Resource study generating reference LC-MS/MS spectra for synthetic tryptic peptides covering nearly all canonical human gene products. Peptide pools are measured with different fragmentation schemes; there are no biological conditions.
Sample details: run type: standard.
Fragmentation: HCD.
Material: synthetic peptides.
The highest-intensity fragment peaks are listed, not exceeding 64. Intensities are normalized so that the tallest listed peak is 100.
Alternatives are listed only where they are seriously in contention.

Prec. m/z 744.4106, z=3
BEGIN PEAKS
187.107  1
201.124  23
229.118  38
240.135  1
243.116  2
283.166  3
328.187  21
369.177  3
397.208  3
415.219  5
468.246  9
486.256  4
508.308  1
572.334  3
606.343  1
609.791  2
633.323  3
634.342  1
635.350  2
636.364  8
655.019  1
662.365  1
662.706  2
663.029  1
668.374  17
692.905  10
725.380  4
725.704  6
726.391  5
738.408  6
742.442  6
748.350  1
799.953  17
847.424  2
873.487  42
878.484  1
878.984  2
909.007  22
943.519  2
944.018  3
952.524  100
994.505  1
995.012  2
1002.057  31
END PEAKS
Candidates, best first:
1) DLVSAFDVLQQGNISILSRR | confident
Mods: none | Monoisotopic mass: 2230.2070 Da | Error: +1.3 ppm | Order not fixed by the main ion series: D1-L2, G12-R20
Fragment annotation: 187.107 is int VS, 201.124 is a2, 229.118 is b2, 328.187 is b3, 397.208 is b4-H2O, 415.219 is b4, 468.246 is b5-H2O, 486.256 is b5, 508.308 is y9²⁺, 572.334 is y10²⁺, 633.323 is b6, 635.350 is y17³⁺, 636.364 is y11²⁺, 668.374 is y18³⁺, 692.905 is y12²⁺, 738.408 is prec-H2O³⁺, 742.442 is y13²⁺, 748.350 is b7, 799.953 is y14²⁺, 847.424 is b8, 873.487 is y15²⁺, 909.007 is y16²⁺, 943.519 is y17-H2O²⁺, 944.018 is y17-H2O²⁺ 13C, 952.524 is y17²⁺, 1002.057 is y18²⁺